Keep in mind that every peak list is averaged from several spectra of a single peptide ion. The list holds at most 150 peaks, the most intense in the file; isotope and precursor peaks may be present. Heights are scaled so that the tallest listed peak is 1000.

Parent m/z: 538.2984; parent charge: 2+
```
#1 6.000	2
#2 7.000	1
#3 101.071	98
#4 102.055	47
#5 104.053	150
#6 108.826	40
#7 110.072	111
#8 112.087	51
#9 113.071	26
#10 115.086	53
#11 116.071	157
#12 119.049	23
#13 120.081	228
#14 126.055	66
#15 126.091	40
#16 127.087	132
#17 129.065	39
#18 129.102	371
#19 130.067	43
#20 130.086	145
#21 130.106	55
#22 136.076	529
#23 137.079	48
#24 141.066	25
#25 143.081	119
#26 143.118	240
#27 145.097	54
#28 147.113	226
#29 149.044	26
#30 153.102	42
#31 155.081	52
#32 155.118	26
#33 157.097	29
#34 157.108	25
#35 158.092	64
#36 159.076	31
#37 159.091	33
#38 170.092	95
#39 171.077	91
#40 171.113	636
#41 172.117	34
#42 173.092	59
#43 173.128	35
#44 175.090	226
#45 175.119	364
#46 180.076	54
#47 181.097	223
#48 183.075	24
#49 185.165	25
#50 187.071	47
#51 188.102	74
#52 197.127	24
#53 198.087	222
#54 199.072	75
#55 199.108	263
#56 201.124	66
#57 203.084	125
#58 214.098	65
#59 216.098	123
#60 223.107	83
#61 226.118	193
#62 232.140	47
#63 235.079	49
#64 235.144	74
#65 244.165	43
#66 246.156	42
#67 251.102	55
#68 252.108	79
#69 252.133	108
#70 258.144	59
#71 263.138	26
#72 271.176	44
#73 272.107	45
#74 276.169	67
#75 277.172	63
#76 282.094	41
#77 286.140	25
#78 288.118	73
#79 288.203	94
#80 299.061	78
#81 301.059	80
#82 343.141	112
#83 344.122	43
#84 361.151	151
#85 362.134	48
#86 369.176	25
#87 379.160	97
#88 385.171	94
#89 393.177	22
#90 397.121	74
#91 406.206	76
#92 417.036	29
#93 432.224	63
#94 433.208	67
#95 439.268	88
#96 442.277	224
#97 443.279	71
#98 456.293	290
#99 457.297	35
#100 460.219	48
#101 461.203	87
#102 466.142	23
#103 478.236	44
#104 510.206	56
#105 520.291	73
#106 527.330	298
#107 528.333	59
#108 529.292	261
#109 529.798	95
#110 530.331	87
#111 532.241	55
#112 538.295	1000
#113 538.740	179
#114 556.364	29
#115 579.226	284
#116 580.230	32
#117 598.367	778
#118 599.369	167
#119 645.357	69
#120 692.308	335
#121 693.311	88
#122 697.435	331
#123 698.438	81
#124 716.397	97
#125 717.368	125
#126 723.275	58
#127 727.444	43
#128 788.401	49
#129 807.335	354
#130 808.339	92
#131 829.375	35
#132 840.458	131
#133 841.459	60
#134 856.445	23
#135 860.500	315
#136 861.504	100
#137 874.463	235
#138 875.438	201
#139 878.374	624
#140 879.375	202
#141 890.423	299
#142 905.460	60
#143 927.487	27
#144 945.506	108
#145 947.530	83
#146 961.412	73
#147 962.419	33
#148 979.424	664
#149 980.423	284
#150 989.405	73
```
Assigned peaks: 101.071 a1, 112.087 imm(R-NH3), 136.076 imm(Y), 137.079 imm(Y) iso1, 157.108 y1-H2O, 158.092 y1-NH3, 175.119 y1, 188.102 a2, 198.087 b2-H2O, 199.072 b2-NH3, 216.098 b2, 271.176 y2-NH3, 288.203 y2, 361.151 b3-H2O, 362.134 b3-NH3, 379.160 b3, 439.268 y4-NH3, 456.293 y4, 457.297 y4 iso1, 460.219 b4-H2O, 461.203 b4-NH3, 527.330 y5, 528.333 y5 iso1, 529.292 precursor-H2O²⁺, 529.798 precursor-H2O²⁺ iso1, 532.241 b5-NH3, 538.295 precursor²⁺, 598.367 y6, 599.369 y6 iso1, 697.435 y7, 698.438 y7 iso1, 788.401 b8, 860.500 y8, 861.504 y8 iso1, 947.530 y9
Proposed sequence: QSYVAAPALR [0.99]
Mods: none
Share of listed intensity explained: 34%
Cleavages seen: 8 of 9
Source protein: Putative xanthine dehydrogenase molybdenum-binding subunit XdhA (xdhA, Q46799)

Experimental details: Source species: Escherichia coli. Spectra were acquired by HCD fragmentation.